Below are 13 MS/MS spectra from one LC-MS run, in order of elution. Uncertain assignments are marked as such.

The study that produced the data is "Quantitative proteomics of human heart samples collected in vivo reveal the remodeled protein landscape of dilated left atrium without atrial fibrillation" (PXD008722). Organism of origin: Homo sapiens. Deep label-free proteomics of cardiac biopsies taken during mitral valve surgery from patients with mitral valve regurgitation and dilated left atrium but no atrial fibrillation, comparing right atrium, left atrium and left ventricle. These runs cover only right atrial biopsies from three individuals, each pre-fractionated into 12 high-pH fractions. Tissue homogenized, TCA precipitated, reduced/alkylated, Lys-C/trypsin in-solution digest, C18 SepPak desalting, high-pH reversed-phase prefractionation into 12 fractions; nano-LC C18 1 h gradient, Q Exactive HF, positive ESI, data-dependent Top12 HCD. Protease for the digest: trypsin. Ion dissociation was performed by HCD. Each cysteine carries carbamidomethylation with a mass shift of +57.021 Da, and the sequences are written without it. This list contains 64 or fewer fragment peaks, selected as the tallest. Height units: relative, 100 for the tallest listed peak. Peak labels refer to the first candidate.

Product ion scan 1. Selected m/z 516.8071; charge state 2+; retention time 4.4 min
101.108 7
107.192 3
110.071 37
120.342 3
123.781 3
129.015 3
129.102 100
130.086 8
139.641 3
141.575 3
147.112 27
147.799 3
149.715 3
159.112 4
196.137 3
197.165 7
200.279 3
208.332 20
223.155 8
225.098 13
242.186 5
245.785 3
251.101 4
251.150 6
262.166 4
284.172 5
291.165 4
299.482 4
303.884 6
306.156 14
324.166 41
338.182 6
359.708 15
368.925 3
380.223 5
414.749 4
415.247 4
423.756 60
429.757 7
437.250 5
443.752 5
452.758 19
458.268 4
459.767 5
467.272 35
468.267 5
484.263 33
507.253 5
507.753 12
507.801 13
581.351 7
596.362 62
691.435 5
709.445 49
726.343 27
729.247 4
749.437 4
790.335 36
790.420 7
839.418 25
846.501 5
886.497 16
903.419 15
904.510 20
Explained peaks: 147.112: y(1) +K, 284.172: y(2) +H, 596.362: y(5) +GRV, 709.445: y(6) +I, 846.501: y(7) +H, 423.756: y(7)^2, 467.272: y(8)^2 +S, 324.166: b(3) +VSH, 437.250: b(4) +I, 749.437: b(7) +GRV, 886.497: b(8) +H, 443.752: b(8)^2, 129.102: y(1)-H2O, 130.086: y(1)-NH3, 458.268: y(8)-H2O^2, 306.156: b(3)-H2O, 159.112: a(2), 507.801: prec-H2O^2, 223.155: int HI-CO, 225.098: int SH, 251.150: int HI, 338.182: int SHI, 101.108: imm. K, 110.071: imm. H
Peptide: VSHIGRVHK
Match probability: 0.99

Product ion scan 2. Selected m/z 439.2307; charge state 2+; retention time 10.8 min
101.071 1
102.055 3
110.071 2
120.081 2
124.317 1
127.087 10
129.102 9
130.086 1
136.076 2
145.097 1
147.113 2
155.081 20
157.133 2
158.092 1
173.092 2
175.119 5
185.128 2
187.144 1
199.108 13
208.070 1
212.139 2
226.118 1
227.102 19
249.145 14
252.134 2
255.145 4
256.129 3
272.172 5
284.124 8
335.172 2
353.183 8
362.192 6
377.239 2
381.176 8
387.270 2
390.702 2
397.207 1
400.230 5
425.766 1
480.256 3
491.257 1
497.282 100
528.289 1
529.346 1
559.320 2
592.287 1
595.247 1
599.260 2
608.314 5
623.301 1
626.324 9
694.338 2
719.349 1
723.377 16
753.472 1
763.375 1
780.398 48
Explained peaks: none
Peptide: no peptide assigned

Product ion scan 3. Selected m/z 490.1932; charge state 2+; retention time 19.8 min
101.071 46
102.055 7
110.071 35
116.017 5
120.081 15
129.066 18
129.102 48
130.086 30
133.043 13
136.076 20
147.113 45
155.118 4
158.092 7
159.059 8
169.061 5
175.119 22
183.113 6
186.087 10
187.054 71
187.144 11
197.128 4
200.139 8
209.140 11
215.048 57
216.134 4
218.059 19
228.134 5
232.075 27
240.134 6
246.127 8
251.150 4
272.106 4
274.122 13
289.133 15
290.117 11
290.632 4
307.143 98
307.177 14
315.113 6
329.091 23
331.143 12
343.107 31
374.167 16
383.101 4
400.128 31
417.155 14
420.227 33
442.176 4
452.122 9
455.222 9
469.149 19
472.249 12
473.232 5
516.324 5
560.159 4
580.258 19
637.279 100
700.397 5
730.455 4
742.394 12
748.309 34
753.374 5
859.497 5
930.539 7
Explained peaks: none
Peptide: no reliable match

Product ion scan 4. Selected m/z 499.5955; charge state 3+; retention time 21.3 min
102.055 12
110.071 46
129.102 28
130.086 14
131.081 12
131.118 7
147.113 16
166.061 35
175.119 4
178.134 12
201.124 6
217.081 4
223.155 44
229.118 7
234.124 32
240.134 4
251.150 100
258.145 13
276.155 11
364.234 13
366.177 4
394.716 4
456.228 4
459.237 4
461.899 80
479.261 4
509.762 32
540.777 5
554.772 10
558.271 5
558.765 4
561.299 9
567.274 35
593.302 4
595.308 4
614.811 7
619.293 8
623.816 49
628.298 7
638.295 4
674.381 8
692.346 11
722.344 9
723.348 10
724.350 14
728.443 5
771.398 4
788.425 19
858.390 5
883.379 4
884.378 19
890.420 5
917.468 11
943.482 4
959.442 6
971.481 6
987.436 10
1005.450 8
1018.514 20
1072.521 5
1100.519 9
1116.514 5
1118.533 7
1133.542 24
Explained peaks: 147.113: y(1) +K, 276.155: y(2) +E, 561.299: y(4) +RE, 674.381: y(5) +L, 788.425: y(6) +N, 394.716: y(6)^2, 917.468: y(7) +E, 459.237: y(7)^2, 1018.514: y(8) +T, 509.762: y(8)^2, 1133.542: y(9) +D, 567.274: y(9)^2, 623.816: y(10)^2 +I, 692.346: y(11)^2 +H, 461.899: y(11)^3, 251.150: b(2) +LH, 364.234: b(3) +I, 479.261: b(4) +D, 240.134: b(4)^2, 129.102: y(1)-H2O, 130.086: y(1)-NH3, 258.145: y(2)-H2O, 771.398: y(6)-NH3, 1116.514: y(9)-NH3, 558.271: y(9)-H2O^2, 558.765: y(9)-NH3^2, 614.811: y(10)-H2O^2, 223.155: a(2), 201.124: int ID-CO, 217.081: int DT, 229.118: int ID, 366.177: int HID, 102.055: imm. E, 110.071: imm. H
Peptide: LHIDTENLREEK
Match probability: 0.99

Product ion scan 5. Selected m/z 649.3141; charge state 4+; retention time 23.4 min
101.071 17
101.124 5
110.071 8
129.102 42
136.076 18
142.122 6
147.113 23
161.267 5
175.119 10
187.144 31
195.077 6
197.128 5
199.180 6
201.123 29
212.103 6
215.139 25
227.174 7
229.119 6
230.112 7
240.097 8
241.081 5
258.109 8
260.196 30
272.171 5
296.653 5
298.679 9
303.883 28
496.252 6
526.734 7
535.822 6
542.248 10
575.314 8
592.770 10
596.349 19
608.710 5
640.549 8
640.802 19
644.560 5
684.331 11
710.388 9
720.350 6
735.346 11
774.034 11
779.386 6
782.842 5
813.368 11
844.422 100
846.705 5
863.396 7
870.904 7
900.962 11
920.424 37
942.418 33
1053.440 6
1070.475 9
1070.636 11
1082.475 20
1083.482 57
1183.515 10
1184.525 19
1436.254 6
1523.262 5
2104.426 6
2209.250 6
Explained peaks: none
Peptide: none found

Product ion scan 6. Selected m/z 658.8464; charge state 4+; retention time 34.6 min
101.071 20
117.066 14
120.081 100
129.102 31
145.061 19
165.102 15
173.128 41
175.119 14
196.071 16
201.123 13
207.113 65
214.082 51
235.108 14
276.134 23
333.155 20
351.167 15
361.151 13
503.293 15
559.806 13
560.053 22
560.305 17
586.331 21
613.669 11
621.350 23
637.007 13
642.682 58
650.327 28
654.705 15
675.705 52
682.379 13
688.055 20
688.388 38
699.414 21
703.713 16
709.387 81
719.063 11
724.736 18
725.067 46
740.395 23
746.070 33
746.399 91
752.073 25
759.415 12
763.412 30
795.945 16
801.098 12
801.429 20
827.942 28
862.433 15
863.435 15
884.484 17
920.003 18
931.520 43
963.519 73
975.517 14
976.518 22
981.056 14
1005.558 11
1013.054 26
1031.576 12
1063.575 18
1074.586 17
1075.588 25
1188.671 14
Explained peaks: 175.119: y(1) +R, 503.293: y(4) +TNL, 650.327: y(5) +M(ox), 763.412: y(6) +L, 1005.558: y(8) +NK, 759.415: y(12)^2, 827.942: y(13)^2 +H, 884.484: y(14)^2 +L, 920.003: y(15)^2 +A, 613.669: y(15)^3, 963.519: y(16)^2 +S, 642.682: y(16)^3, 1013.054: y(17)^2 +V, 675.705: y(17)^3, 1063.575: y(18)^2 +T, 709.387: y(18)^3, 752.073: y(19)^3 +Q, 801.098: y(20)^3 +F, 145.061: b(2) +GS, 586.331: y(5)-CH4SO, 699.414: y(6)-CH4SO, 795.945: y(13)-CH4SO^2, 931.520: y(16)-CH4SO^2, 981.056: y(17)-CH4SO^2, 1031.576: y(18)-CH4SO^2, 214.082: b(3)-H2O, 361.151: b(4)-H2O, 862.433: b(16)-H2O^2, 117.066: a(2), 173.128: int TV-CO, 201.123: int TV, 207.113: int SF-CO, 235.108: int SF, 276.134: int FQ, 101.071: imm. Q, 120.081: imm. F, 801.429: y(20)^3 iso1
Peptide: GSSFQTVSALHRENLNKLM(ox)TNLR
Match probability: 0.99

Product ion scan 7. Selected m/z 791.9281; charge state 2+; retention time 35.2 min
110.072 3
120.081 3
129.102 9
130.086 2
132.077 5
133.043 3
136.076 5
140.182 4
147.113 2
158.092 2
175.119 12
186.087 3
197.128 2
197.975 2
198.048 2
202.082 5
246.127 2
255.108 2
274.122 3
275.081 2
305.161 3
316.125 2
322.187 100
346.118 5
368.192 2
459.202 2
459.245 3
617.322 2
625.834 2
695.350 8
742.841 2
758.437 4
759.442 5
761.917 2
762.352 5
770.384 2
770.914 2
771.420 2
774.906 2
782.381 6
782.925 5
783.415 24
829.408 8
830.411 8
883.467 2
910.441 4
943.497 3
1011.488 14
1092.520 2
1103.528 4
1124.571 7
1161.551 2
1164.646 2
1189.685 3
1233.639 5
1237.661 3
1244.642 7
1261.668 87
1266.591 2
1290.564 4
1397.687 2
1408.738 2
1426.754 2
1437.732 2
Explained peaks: 175.119: y(1) +R, 322.187: y(2) +F, 770.384: y(6), 883.467: y(7) +I, 625.834: y(10)^2 +PNR, 1261.668: b(11), 1408.738: b(12) +F, 158.092: y(1)-NH3, 305.161: y(2)-NH3, 1233.639: y(10)-NH3, 617.322: y(10)-NH3^2, 1437.732: y(12)-NH3, 1244.642: b(11)-NH3, 782.925: prec-H2O^2, 783.415: prec-NH3^2, 120.081: imm. F, 136.076: imm. Y
Peptide: KGFPNRILYGDFR
Match probability: 0.90

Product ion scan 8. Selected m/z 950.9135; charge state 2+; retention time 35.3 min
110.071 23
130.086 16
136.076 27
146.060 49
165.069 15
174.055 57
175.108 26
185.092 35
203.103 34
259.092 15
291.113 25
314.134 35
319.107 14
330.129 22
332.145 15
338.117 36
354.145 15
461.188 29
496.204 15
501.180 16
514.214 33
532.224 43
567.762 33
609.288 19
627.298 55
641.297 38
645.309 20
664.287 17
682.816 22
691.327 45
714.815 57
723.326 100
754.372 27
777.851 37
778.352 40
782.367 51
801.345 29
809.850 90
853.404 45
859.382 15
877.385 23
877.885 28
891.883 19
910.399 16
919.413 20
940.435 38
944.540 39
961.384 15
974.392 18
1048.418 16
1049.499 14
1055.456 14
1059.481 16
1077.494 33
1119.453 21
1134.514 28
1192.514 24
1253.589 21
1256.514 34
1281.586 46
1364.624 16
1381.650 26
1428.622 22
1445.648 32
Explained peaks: none
Peptide: no reliable match

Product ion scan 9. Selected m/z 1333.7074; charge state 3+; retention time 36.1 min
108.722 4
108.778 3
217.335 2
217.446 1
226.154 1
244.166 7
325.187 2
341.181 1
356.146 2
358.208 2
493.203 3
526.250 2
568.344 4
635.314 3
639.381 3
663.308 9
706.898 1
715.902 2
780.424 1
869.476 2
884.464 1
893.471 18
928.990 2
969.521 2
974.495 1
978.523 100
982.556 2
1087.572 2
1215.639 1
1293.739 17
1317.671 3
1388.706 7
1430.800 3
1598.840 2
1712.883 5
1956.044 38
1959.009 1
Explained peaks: none
Peptide: unknown

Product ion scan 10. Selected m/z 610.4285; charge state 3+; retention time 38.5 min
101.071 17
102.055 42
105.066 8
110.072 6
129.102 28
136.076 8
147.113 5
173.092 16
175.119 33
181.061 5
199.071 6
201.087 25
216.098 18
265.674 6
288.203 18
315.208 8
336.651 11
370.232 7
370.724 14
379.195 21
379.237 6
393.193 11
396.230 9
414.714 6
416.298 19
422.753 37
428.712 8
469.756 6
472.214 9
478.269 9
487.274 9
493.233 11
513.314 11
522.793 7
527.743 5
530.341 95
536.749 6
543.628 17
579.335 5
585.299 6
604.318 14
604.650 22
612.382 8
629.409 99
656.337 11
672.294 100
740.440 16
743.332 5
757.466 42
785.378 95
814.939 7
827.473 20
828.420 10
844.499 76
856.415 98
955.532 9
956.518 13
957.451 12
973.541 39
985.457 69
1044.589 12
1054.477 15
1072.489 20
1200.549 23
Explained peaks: none
Peptide: no confident match

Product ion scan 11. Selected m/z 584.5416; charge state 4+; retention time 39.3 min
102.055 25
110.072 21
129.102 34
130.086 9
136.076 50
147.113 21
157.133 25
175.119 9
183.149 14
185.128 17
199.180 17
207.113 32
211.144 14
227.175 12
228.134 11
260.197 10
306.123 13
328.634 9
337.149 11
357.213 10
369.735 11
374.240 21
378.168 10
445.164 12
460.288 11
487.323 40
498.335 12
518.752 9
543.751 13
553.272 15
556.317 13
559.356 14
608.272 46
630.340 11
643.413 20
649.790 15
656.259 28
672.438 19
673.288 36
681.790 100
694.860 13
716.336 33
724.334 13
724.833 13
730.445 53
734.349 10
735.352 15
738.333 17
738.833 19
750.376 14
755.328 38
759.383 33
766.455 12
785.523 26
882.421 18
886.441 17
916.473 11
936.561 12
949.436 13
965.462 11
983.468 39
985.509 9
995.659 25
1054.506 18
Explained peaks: none
Peptide: unknown

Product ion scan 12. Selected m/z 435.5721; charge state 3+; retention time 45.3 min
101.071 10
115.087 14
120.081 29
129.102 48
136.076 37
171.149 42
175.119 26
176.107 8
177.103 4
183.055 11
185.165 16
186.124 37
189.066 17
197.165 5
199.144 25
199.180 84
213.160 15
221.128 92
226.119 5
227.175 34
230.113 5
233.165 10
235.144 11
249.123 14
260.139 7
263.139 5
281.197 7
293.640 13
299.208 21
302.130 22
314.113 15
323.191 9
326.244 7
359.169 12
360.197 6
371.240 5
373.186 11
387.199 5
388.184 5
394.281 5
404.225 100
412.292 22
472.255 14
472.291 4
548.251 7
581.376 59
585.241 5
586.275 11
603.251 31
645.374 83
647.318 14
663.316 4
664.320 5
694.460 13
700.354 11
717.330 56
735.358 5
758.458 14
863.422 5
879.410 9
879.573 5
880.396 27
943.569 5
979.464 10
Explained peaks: none
Peptide: not identified

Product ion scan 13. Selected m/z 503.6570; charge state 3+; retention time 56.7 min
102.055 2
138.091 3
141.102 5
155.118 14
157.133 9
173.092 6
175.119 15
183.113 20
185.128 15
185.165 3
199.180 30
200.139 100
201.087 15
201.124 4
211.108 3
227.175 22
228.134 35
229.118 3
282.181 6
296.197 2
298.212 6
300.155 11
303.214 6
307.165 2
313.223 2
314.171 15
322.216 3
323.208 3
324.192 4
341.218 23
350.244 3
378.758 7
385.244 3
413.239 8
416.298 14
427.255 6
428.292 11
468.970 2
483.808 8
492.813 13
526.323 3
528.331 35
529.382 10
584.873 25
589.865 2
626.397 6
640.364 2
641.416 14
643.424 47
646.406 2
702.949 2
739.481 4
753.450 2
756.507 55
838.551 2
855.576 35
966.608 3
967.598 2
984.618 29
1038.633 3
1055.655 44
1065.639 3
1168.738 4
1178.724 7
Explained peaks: 175.119: y(1) +R, 303.214: y(2) +K, 416.298: y(3) +I, 529.382: y(4) +I, 643.424: y(5) +N, 322.216: y(5)^2, 756.507: y(6) +I, 378.758: y(6)^2, 855.576: y(7) +V, 428.292: y(7)^2, 984.618: y(8) +E, 492.813: y(8)^2, 1055.655: y(9) +A, 528.331: y(9)^2, 1168.738: y(10) +L, 584.873: y(10)^2, 641.416: y(11)^2 +L, 228.134: b(2) +NL, 341.218: b(3) +L, 753.450: b(7), 626.397: y(5)-NH3, 739.481: y(6)-NH3, 838.551: y(7)-NH3, 966.608: y(8)-H2O, 967.598: y(8)-NH3, 483.808: y(8)-H2O^2, 1038.633: y(9)-NH3, 211.108: b(2)-NH3, 323.208: b(3)-H2O, 324.192: b(3)-NH3, 200.139: a(2), 313.223: a(3), 157.133: int LA-CO, 173.092: int AE-CO, 185.128: int LA, 199.180: int LL-CO, 201.087: int AE, 201.124: int EV-CO, 227.175: int LL, 229.118: int EV, 298.212: int LLA, 300.155: int AEV, 314.171: int LAE, 413.239: int LAEV, 427.255: int LLAE, 102.055: imm. E
Peptide: NLLLAEVINIIKR
Match probability: 0.99